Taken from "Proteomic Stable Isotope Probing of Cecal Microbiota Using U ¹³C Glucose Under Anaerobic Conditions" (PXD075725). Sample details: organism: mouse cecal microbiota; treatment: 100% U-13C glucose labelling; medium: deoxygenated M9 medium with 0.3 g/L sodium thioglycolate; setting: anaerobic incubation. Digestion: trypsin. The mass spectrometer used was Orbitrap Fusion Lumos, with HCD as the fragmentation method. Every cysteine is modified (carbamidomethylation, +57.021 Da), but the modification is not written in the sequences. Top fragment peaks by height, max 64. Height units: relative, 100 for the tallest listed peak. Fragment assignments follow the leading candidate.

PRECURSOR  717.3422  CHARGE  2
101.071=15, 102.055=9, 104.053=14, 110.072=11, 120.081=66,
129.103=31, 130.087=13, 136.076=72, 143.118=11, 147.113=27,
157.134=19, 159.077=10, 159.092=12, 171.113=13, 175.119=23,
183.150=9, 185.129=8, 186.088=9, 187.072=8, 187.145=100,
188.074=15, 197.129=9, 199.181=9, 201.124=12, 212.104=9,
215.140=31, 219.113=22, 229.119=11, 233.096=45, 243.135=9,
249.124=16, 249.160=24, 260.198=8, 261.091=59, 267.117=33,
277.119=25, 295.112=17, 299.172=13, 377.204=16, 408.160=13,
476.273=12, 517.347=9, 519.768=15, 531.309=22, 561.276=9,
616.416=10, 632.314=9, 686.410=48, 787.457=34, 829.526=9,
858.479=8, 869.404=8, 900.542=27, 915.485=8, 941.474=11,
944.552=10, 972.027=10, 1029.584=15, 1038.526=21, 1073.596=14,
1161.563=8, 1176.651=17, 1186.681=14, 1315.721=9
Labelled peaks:
- y1, 147.113
- y9, 941.474
- y10, 1038.526
- y10(2+), 519.768
- b2, 295.112
- y1-H2O, 129.103
- y1-NH3, 130.087
- y2-NH3, 201.124
- a2, 267.117
- PGG internal, 212.104
- immonium M, 104.053
- immonium F, 120.081
- immonium Y, 136.076
Putative peptide: YMTPGGIFDAYAK [fairly confident, 90%]
Modified residues: none
Formula: C67H96N14O19S
Calculated mass: 1432.6697 Da
Mass error: +0.1 ppm
Cleavages seen: 4 of 12
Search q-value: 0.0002